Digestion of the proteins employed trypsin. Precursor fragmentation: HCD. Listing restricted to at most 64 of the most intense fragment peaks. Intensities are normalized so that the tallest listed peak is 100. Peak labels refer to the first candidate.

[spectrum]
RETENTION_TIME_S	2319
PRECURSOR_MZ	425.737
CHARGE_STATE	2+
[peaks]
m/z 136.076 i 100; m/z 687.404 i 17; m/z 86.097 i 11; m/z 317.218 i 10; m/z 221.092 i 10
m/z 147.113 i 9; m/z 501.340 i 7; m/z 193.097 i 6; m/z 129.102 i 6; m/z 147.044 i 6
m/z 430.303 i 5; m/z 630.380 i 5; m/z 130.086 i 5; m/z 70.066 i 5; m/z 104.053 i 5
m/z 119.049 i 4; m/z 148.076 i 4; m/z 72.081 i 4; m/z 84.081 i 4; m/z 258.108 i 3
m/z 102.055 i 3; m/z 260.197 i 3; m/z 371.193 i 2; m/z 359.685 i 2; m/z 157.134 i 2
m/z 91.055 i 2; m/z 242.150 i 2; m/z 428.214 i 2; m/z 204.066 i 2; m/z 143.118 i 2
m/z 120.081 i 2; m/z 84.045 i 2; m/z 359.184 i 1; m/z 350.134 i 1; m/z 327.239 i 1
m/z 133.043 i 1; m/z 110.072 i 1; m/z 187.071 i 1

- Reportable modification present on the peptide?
  No, there is none to report.

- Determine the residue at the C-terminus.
  Lysine, written K.

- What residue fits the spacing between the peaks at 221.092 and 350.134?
  With a residue mass of 129.043, glutamate (E) matches the gap of 129.042.

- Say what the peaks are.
  y1+ +K = 147.113, y2+ +I = 260.197, y3+ +G = 317.218, y4+ +L = 430.303, y5+ +A = 501.340, y6+ +E = 630.380, y7+ +G = 687.404, b2+ +YG = 221.092, b3+ +E = 350.134, y1-H2O+ = 129.102, y1-NH3+ = 130.086, a2+ = 193.097, int(GE) = 187.071, int(ALG) = 242.150, int(GEA) = 258.108, int(GEAL) = 371.193, immonium E-H2O = 84.045, immonium K-NH3 = 84.081, immonium L/I = 86.097, immonium E = 102.055, immonium Y = 136.076

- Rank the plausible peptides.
  YGEALGIK (very strong)